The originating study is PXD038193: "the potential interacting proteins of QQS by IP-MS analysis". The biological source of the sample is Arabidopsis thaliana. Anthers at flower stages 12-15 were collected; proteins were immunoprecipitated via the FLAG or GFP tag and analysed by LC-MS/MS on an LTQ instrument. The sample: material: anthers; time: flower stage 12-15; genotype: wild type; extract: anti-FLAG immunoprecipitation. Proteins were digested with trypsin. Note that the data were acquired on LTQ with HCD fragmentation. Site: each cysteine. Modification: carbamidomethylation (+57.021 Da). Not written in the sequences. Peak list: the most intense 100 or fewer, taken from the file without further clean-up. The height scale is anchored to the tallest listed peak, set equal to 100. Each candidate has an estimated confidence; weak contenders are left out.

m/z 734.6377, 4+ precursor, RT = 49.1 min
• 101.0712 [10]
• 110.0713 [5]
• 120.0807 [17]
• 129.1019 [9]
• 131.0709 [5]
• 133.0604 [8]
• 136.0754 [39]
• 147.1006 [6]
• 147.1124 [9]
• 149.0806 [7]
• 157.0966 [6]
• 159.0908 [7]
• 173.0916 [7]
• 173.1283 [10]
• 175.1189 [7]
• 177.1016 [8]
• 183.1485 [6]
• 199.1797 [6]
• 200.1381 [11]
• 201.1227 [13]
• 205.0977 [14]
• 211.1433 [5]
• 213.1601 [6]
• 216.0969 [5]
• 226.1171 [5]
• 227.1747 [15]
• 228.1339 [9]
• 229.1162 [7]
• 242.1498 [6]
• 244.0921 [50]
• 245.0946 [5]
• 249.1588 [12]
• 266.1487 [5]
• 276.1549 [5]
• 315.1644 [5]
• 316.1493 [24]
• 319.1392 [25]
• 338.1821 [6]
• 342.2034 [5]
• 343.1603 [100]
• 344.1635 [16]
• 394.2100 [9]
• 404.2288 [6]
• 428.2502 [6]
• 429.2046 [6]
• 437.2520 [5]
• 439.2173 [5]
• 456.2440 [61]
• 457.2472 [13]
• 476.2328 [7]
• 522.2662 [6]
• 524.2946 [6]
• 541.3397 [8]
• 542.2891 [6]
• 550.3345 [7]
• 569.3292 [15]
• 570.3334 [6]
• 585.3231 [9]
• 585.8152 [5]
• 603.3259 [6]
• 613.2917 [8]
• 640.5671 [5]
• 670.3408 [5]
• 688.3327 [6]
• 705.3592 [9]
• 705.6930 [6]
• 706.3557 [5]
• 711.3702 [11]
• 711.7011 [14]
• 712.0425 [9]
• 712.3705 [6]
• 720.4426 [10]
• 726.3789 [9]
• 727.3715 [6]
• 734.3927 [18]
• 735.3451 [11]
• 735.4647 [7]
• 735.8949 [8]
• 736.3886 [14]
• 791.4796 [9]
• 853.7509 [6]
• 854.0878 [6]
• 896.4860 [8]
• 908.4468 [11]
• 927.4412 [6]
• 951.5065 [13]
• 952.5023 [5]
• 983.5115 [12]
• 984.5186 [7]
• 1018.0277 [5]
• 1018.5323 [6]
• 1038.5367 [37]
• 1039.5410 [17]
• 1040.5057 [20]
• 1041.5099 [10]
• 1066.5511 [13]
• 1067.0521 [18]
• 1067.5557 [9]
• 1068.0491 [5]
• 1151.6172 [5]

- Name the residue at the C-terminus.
  It is lysine (K).

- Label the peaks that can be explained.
  y1 +K 147.1124
y2 +E 276.1549
y4 +AE 476.2328
y5 +H 613.2917
y6 +L 726.3789
y8 +GI 896.4860
y9 +S 983.5115
y12++ +DLQ 670.3408
y19++ 1018.0277
y20++ +P 1066.5511
y20+++ 711.3702
b2 +TA 173.0916
b5 +ANA 429.2046
b6 +I 542.2891
b7 +Y 705.3592
y1-H2O 129.1019
b3-H2O 226.1171
b7-NH3 688.3327
internal PPA 266.1487
internal IDL 342.2034
internal PPAQ 394.2100
internal PPAQQ 522.2662
Q immonium 101.0712
H immonium 110.0713
Y immonium 136.0754
y20+++ 13C 711.7011
y9 13C 984.5186
y19++ 13C 1018.5323
y20++ 13C 1067.0521
y20++ 13C2 1067.5557
y20++ 13C3 1068.0491

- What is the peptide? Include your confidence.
  1. TAANAIYVPPAQQGTIDLQSGILHAEEK, 98%
Likely also present: GFNISCAGIIVYR, 2+, precursor 735.38. Ions: y1 175.1189, b2 205.0977, b3 319.1392, y2 338.1821, y3 437.2520, y4 550.3345, y6 720.4426, y7 791.4796, y8 951.5065, y9 1038.5367, y10 1151.6172